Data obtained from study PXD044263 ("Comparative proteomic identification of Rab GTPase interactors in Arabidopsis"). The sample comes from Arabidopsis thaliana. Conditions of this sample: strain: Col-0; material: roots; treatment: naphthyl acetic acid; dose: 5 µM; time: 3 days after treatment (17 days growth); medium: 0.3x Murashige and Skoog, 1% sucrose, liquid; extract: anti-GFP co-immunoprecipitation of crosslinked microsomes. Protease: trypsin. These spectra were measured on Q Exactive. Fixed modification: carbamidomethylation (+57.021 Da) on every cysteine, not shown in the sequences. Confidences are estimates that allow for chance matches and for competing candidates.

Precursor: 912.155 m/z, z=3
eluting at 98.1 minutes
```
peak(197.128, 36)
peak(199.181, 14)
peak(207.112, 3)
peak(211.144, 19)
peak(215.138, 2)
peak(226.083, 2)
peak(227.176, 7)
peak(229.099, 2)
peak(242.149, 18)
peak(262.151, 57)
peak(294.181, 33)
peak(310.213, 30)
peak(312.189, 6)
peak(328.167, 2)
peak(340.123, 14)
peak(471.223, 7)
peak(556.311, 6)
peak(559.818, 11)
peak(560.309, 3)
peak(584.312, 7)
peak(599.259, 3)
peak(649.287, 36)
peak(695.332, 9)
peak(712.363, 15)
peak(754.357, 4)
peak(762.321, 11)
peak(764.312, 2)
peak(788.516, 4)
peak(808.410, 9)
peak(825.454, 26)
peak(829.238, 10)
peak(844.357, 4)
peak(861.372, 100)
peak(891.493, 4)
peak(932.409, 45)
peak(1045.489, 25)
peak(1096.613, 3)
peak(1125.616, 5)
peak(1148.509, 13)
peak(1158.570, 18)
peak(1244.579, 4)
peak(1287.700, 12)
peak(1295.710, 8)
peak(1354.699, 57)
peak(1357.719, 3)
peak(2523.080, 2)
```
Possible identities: {"LQIDNQLPLTLMPVLLAPDNTGDSR": "near certain"}
Molecular formula: C119H200N32O39S | Theoretical neutral mass: 2733.4371 Da | Bonds covered: 12 of 24 | Order not shown by the fragments: L1-Q2, I3-N5, P8-M12, P13-V14, N20-D23, S24-R25
Matched peaks: 262.15 is y_2 +SR; 649.29 is y_6; 764.31 is y_7 +D; 861.37 is y_8 +P; 932.41 is y_9 +A; 1045.49 is y_10 +L; 1158.57 is y_11 +L; 1354.70 is y_13 +PV; 242.15 is b_2 +LQ; 584.31 is b_5 +IDN; 712.36 is b_6 +Q; 825.45 is b_7 +L; 844.36 is y_8-NH3; 695.33 is b_6-NH3; 808.41 is b_7-NH3; 556.31 is a_5; 197.13 is internal PV; 199.18 is internal LL-CO; 211.14 is internal LP; 215.14 is internal LT; 227.18 is internal LL; 229.10 is internal MP; 294.18 is internal PLT-H2O; 310.21 is internal PVL; 312.19 is internal PLT; 328.17 is internal MPV; 471.22 is internal QIDN